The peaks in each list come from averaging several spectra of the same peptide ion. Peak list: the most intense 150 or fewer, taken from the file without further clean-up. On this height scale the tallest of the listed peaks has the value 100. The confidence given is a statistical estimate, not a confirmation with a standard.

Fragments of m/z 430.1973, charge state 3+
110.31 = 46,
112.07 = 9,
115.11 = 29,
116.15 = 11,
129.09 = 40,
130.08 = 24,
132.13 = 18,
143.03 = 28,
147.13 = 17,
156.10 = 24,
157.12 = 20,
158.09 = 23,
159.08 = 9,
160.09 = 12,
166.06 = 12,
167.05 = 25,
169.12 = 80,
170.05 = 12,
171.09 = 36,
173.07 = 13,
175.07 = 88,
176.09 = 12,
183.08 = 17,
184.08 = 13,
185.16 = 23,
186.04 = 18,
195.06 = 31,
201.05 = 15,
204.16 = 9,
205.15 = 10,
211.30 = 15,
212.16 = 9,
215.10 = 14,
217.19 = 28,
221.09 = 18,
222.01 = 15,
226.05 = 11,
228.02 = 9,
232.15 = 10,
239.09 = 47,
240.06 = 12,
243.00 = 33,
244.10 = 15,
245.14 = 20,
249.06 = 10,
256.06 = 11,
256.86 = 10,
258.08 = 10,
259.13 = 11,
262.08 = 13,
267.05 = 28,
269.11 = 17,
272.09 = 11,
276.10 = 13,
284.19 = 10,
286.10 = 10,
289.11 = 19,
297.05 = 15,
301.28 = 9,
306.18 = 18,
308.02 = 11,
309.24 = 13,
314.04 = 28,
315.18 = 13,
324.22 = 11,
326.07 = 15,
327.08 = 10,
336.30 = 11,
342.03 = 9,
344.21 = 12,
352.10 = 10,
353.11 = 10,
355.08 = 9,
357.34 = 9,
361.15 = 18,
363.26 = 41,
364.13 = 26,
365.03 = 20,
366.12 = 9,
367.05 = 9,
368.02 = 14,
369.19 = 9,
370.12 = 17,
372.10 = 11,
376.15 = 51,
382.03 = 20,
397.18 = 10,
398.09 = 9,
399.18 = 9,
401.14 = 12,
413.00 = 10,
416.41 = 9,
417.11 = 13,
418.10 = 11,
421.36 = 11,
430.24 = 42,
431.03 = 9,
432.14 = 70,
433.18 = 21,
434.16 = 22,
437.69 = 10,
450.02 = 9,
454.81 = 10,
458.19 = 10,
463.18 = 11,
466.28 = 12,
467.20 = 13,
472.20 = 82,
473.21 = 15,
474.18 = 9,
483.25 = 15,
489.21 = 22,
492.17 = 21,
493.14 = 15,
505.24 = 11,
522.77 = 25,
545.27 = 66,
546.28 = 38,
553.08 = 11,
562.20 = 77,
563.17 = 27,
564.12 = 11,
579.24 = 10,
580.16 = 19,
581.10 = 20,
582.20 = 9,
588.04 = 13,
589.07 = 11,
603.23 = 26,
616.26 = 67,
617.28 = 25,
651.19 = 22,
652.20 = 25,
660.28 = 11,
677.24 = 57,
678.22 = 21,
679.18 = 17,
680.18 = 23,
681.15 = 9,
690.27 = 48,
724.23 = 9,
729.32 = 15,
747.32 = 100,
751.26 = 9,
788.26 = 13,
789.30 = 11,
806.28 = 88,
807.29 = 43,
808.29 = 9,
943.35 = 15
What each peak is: 110.31 -> H immonium, 175.07 -> y1, 245.14 -> b2, 306.18 -> y2, 434.16 -> y3, 472.20 -> y8^2, 492.17 -> b9^2, 505.24 -> y4, 522.77 -> y9^2, 562.20 -> y5, 563.17 -> y5 M+1, 677.24 -> y6, 678.22 -> y6 M+1, 806.28 -> y7, 807.29 -> y7 M+1, 943.35 -> y8
Shortlist:
  LMTHEDGAQMR (very high)
Molecular formula: C51H85N17O18S2
Intensity explained: 21%
Bonds covered: 9 of 10

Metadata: The sample was taken from Zea mays. Tandem mass spectra were obtained by HCD. The fragment scans are low resolution (about ±0.5 m/z).